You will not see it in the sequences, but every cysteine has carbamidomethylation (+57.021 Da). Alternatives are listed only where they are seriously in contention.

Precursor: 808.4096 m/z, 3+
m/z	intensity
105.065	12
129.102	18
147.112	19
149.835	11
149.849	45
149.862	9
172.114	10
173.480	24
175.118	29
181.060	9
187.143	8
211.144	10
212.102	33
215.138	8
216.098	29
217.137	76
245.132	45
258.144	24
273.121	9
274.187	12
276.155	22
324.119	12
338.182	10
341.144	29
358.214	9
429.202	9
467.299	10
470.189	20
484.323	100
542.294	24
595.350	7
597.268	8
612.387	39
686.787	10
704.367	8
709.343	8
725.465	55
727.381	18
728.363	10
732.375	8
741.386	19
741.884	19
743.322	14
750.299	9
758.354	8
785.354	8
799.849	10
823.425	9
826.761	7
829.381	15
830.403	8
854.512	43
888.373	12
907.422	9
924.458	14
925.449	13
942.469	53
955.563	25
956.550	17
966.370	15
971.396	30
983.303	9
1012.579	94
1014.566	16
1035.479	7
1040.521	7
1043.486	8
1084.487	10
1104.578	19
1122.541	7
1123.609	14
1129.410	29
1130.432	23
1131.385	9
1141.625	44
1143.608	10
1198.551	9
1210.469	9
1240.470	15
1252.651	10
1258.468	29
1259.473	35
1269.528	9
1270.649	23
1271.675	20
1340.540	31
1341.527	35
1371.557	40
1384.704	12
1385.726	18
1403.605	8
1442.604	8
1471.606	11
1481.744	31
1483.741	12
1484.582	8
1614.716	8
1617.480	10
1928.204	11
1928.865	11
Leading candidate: SQGQK(+114.04)DALPNEEGTELQPIVR
Confidence in the match: confident
Modifications: a diglycine remnant of ubiquitin on K5 | Mass error: -0.8 ppm | Intensity explained: 43% | From protein: Choline transporter-like protein 3 (Slc44a3, Q921V7) | Residues: 636-656 | Observed mass: 2422.207 Da | Order not shown by the fragments: S1-Q2, Q4-D6, P18-I19
Ions assigned:
- y1, 175.118
- b2, 216.098
- b3, 273.121
- y2, 274.187
- internal PNE, 341.144
- y4-NH3, 467.299
- internal PNEE, 470.189
- y4, 484.323
- internal K(+114.04)DAL, 542.294
- y5-NH3, 595.350
- y5, 612.387
- y6, 725.465
- y13-H2O++, 732.375
- y13++, 741.386
- y13++ M+1, 741.884
- b6, 758.354
- b14++, 785.354
- b7, 829.381
- y7, 854.512
- b8-H2O, 924.458
- b8-NH3, 925.449
- b8, 942.469
- y8, 955.563
- y9, 1012.579
- y19++, 1104.578
- y10-H2O, 1123.609
- y10, 1141.625
- y11-H2O, 1252.651
- y11, 1270.649
- y12, 1384.704
- y13, 1481.744

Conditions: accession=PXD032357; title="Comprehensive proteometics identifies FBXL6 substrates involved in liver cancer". The origin of the sample is Mus musculus. Sample details: material: liver tissue; health: hepatocellular carcinoma. The peptides come from proteins digested with trypsin. MS/MS on Orbitrap Fusion, fragmentation by HCD.